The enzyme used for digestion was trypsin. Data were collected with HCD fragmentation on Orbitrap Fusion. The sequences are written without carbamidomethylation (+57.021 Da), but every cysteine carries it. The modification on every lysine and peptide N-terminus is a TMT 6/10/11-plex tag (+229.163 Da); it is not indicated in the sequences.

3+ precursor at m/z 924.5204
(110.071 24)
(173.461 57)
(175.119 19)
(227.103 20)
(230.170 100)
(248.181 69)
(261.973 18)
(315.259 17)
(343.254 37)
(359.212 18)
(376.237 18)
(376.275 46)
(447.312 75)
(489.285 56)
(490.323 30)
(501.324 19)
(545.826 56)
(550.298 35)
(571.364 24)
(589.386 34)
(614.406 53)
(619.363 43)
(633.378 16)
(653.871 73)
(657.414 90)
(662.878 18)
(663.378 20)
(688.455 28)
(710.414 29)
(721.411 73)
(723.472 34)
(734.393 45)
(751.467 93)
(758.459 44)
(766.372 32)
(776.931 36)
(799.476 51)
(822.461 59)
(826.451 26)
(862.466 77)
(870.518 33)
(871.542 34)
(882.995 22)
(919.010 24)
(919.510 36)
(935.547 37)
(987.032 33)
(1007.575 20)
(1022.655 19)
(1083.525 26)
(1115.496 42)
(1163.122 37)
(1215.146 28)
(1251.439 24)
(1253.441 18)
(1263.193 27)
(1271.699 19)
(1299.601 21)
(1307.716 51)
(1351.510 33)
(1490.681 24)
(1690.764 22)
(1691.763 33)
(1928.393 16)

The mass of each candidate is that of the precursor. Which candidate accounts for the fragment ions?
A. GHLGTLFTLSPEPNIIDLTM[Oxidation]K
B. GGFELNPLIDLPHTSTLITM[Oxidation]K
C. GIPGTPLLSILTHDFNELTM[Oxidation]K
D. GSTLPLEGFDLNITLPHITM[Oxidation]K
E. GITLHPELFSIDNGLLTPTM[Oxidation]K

E fits best. Looking at matched b and y ions, we get 1 for A, 1 for B, 1 for C, 1 for D and 15 for E.

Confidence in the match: 0.98
Ion assignments: cleaved tag = 230.170, b5 = 751.467, y4-CH4SO = 657.414, b14^2+ = 862.466, b10-H2O^2+ = 653.871, y4 = 721.411, y5 = 822.461, b8^2+ = 545.826, b7^2+ = 489.285, b4 = 614.406, y1 = 376.275, y5-CH4SO = 758.459, b9^2+ = 619.363, y6 = 935.547, b12^2+ = 776.931, b15^2+ M+1 = 919.510, a5 = 723.472, y6-CH4SO = 871.542, b11-H2O^2+ = 710.414, b15^2+ = 919.010, imm H = 110.071, b10^2+ M+1 = 663.378, b3 = 501.324, b10^2+ = 662.878, b5^2+ = 376.237